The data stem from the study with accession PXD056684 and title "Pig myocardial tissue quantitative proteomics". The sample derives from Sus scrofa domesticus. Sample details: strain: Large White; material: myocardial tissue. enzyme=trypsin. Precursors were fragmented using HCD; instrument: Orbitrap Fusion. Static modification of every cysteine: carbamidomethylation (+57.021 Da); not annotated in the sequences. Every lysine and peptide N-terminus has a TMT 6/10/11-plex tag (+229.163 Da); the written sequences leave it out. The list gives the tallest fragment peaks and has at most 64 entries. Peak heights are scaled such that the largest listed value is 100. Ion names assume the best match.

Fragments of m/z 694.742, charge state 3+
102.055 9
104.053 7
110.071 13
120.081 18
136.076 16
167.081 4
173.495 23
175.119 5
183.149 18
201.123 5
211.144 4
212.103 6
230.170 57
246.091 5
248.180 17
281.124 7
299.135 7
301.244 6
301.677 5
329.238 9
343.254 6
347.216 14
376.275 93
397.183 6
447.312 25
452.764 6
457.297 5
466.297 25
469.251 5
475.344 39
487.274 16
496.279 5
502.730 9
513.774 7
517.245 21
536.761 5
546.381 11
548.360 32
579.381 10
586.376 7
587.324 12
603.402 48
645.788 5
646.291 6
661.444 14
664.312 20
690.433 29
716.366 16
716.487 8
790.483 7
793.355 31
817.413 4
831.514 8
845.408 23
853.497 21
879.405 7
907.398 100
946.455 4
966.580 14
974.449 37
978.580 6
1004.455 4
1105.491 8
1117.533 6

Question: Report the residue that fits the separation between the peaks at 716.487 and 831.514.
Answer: Subtraction gives 115.027, which matches the residue mass of aspartate (D) (115.027).

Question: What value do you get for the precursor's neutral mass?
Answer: Subtract 1.00728 from the m/z and multiply the result by 3: 2081.204 Da.

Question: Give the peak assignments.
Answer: y(1) 376.275, y(2) 475.344, y(3) 603.402, y(4) 716.487, y(5) 831.514, y(6) 978.580, b(1) 329.238, b(2) 466.297, b(3) 579.381, b(4)++ 347.216, b(5) 790.483, b(6)++ 452.764, b(7)++ 496.279, y(3)-NH3 586.376, b(7)-H2O++ 487.274, a(1) 301.244, PNS-H2O internal 281.124, PNS internal 299.135, immonium H 110.071, immonium F 120.081, tag ion 230.170

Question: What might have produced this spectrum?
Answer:
  VHINPNSLFDIQVK, very high
Probably mixed in: DGDFENPILYSGAVK [z=3] - b(3) 517.245, y(3) 546.381, b(4) 664.312, y(5) 690.433, b(5) 793.355, y(6) 853.497, b(6) 907.398, y(7) 966.580, b(7) 1004.455, b(8) 1117.533